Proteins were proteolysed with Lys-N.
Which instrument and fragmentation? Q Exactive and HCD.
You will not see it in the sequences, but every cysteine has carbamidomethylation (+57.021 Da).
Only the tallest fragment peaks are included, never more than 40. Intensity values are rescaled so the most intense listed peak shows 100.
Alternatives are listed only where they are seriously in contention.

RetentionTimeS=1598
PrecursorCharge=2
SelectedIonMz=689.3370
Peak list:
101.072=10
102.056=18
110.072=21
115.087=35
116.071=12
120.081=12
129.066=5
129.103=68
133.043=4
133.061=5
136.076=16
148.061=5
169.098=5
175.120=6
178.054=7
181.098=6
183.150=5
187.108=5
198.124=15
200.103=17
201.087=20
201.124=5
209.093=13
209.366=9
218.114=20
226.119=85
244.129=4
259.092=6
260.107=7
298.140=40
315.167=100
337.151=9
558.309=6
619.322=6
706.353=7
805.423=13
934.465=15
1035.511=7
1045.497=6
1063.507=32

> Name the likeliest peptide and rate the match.
KVGGNYSVEEPQA
Est. probability: 0.99

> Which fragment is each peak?
ion	m/z
immonium Q	101.072
immonium E	102.056
immonium Y	136.076
int(SV-H2O)	169.098
int(SV)	187.108
int(PQ-CO)	198.124
y2-H2O	200.103
y2-NH3	201.087
y2	218.114
int(PQ)	226.119
int(EE)	259.092
y3-NH3	298.140
y3	315.167
b6	619.322
b7	706.353
b8	805.423
b9	934.465
a10	1035.511
b10-H2O	1045.497
b10	1063.507

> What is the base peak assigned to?
For m/z 315.167, the assignment is y3: the last 3 residues (PQA), charge 1+.